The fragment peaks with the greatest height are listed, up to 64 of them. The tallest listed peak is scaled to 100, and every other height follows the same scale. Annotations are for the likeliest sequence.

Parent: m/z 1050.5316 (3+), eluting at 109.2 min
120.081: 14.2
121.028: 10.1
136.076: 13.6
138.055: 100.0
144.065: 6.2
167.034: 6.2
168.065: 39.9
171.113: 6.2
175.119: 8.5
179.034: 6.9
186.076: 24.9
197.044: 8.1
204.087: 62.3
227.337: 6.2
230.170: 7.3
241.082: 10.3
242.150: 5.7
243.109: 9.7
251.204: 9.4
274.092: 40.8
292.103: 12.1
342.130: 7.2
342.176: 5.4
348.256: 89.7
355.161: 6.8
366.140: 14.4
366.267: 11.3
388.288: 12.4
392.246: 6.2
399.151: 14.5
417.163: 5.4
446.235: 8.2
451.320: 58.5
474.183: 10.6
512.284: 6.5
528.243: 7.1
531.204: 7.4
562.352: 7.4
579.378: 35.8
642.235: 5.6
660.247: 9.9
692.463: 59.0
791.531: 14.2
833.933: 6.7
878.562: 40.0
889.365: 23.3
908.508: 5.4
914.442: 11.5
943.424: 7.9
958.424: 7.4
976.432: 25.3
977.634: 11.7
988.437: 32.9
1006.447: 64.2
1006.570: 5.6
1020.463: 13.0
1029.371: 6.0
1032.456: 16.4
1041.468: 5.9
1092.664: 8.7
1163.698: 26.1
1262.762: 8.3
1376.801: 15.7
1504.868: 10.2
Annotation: 451.320 -> y1 +K[+304.2071], 579.378 -> y2 +Q, 692.463 -> y3 +L, 791.531 -> y4 +V, 878.562 -> y5 +S, 977.634 -> y6 +V, 1092.664 -> y7 +D, 1163.698 -> y8 +A, 1262.762 -> y9 +V, 1376.801 -> y10 +N, 1504.868 -> y11 +Q, 417.163 -> b4, 474.183 -> b5 +G, 531.204 -> b6 +G, 660.247 -> b7 +E, 562.352 -> y2-NH3, 241.082 -> b2-H2O, 342.130 -> b3-H2O, 399.151 -> b4-H2O, 642.235 -> b7-H2O, 1029.371 -> b12-H2O, 242.150 -> internal AGL, 342.176 -> internal VQN
Call: [+42.0106]-SETGGGEDGSAGLEVSAVQNVADVSVLQK[+304.2071] [0.99]
PTMs: acetylation on the N-terminus and a TMTpro tag on K29 | Error: +1.1 ppm | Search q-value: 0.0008 | Neutral mass: 3148.573 Da | Stretches of unproven order: S1-G4, D8-V18

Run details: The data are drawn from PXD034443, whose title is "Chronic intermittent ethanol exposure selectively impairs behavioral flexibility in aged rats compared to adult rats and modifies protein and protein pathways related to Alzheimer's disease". Organism(s): Rattus norvegicus. The sample: material: hippocampus; time: young adult (8 weeks old at start); tmt mix: ethanol gavage and water gavage rats; fraction: 14. Peptides were generated by digestion with trypsin. Instrument | Q Exactive HF.